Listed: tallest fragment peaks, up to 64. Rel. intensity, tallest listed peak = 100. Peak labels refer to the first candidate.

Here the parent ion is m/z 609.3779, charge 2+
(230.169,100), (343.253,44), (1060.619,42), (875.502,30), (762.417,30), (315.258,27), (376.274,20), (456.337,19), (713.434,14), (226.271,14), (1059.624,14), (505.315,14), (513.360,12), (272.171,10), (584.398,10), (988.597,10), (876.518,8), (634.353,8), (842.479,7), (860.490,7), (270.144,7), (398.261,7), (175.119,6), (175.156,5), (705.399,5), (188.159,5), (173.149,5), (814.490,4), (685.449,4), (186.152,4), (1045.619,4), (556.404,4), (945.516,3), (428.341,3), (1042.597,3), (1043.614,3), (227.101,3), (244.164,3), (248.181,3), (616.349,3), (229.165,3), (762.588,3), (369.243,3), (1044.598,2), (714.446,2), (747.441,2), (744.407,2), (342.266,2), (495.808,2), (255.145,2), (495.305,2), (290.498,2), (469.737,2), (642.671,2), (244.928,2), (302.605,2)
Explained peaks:
  376.274 y1 +K(+229.16)
  505.315 y2 +E
  634.353 y3 +E
  705.399 y4 +A
  762.417 y5 +G
  875.502 y6 +L
  343.253 b1 +(+229.16)-L
  456.337 b2 +L
  513.360 b3 +G
  584.398 b4 +A
  713.434 b5 +E
  842.479 b6 +E
  616.349 y3-18
  744.407 y5-18
  315.258 a1
  428.341 a2
  556.404 a4
  814.490 a6
  230.169 intact tag
Candidate peptides:
1. (+229.16)-LLGAEEK(+229.16), 50%
2. (+229.16)-LIGAEEK(+229.16), 50%
Precursor neutral mass: 1216.741 Da

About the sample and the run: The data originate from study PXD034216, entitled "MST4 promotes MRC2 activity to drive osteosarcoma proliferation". Organism of origin: Homo sapiens. The sample: strain: SaOS-2; material: osteosarcoma cells; tmt mix: MST4 overexpression and empty vector control, three replicates each. The protease used was trypsin. Measured on Orbitrap Fusion (HCD).